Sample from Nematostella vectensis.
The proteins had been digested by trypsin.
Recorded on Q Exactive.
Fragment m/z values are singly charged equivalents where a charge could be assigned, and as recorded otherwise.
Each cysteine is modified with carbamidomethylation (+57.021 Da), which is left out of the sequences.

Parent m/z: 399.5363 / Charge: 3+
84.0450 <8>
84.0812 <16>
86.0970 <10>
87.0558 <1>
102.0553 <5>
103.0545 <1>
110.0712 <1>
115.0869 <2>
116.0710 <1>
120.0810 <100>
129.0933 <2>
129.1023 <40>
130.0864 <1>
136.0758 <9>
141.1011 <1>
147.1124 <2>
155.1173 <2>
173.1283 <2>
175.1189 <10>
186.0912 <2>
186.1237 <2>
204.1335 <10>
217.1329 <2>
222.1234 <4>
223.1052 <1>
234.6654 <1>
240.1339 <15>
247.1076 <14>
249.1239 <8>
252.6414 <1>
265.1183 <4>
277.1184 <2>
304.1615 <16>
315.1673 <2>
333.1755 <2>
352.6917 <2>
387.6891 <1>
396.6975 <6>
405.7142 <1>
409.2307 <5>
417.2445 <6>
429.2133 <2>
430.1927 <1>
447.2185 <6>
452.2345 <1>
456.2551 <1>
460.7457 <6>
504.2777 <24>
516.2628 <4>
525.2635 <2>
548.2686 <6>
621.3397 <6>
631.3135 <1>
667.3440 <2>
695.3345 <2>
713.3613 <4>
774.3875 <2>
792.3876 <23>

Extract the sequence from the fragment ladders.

For precursor m/z 399.5363 and charge 3+: neutral mass 1195.587 Da.

y series, C-terminal end first, starting from the mass of water plus a proton (19.018):
y1 147.1124: +128.0946 = K
y2 204.1335: +57.0211 = G
y3 333.1755: +129.0420 = E
y4 447.2185: +114.0430 = N
y5 548.2686: +101.0501 = T
y6 695.3345: +147.0659 = F
y7 792.3876: +97.0531 = P
What is left from the last y ion to MH+: 404.21 = a gap that this step does not resolve

So far the sequence reads [gap 404.21]PFTNEGK, with masses in place of the unread parts.

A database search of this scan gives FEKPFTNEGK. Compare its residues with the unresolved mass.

- FEK: calculated 404.206, observed 404.21
Peptide mass: 1195.587 Da (calculated).

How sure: 99%
Assigned peaks:
y1 +K 147.11
y2 +G 204.13
y3 +E 333.18
y4 +N 447.22
y5 +T 548.27
y6 +F 695.33
y7 +P 792.39
y7^2 396.70
y8^2 +K 460.75
y9^2 +E 525.26
b2 +FE 277.12
y1-H2O 129.10
y1-NH3 130.09
y2-H2O 186.12
y3-H2O 315.17
y4-H2O 429.21
y4-NH3 430.19
y7-H2O^2 387.69
y8-NH3^2 452.23
y9-H2O^2 516.26
a2 249.12
immonium E-H2O 84.05
immonium K-NH3 84.08
immonium N 87.06
immonium E 102.06
immonium F 120.08